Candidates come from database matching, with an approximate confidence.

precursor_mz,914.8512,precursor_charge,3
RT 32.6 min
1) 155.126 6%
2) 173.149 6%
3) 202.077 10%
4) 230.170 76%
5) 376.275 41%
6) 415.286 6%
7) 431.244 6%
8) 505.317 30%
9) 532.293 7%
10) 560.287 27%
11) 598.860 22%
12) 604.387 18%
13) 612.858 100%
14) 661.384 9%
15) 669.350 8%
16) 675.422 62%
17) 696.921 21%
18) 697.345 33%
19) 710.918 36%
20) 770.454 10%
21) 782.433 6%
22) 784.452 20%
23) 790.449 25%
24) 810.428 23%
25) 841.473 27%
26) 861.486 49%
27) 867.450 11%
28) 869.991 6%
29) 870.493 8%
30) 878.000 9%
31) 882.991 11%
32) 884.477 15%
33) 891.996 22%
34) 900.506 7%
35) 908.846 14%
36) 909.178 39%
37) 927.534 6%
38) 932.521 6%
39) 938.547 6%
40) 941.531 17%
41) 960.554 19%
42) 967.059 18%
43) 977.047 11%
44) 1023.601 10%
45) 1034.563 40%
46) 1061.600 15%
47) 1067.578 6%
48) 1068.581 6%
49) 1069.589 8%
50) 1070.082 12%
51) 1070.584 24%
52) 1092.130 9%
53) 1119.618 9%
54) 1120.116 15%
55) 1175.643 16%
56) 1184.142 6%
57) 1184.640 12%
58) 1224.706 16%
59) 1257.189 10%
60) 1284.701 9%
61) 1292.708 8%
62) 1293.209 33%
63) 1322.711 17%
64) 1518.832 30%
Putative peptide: [TMT6plex]-GGSEHLGK[TMT6plex]PVFNTVADAVEK[TMT6plex]
P(correct): 99%
Precursor mass error: -0.1 ppm
Matched intensity: 83%
Bond coverage: 17 of 19
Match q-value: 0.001
Stretches of unproven order: G1-S3
What each peak is:
230.170	tag ion
376.275	y1+
415.286	int GK[TMT6plex]
431.244	b3+
505.317	y2+
532.293	a4+
560.287	b4+
604.387	y3+
612.858	b8++
661.384	b9++
669.350	a5+
675.422	y4+
697.345	b5+
710.918	b10++
782.433	a6+
784.452	b11++
790.449	y5+
810.428	b6+
841.473	b12++
861.486	y6+
867.450	b7+
882.991	b13-H2O++
891.996	b13++
908.846	parent-H2O+++
909.178	parent-NH3+++
932.521	b14-H2O++
938.547	y13++
941.531	b14++
960.554	y7+
967.059	y14++
977.047	b15++
1023.601	y15++
1034.563	b16++
1061.600	y8+
1070.082	b17++
1070.584	b17++ M+1
1092.130	y16++
1119.618	b18++
1120.116	b18++ M+1
1175.643	y9+
1184.142	b19++
1184.640	b19++ M+1
1224.706	b8+
1322.711	y10+
1518.832	y12+

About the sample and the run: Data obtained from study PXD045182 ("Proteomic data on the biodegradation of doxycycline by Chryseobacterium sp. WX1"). Sample source (organism): Chryseobacterium sp. P567. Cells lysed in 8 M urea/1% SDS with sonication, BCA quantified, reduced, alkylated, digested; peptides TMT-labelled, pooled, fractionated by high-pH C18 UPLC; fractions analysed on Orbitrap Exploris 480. The sample: strain: WX1; material: cells; time: 24 h; medium: doxycycline degradation medium. The proteins were cleaved with trypsin. Data were collected with HCD fragmentation on Orbitrap Exploris 480.